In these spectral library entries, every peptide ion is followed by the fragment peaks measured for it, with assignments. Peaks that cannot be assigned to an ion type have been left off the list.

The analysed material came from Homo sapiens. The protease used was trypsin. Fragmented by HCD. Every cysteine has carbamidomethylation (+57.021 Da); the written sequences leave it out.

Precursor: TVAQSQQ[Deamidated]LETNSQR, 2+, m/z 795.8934
173.13 619 [a2]
200.10 157 [int(AQ)]
201.12 547 [b2]
287.14 109 [int(AQS)]
504.26 394 [y4]
605.30 596 [y5]
686.83 180 [y12-H2O 2+]
734.34 398 [y6]
847.43 411 [y7]
958.46 136 [y8-H2O]
976.47 566 [y8]
1104.54 217 [y9]
1191.56 999 [y10]
Probability: 95%
Other possibilities: TVAQSQ[Deamidated]QLETNSQR 5%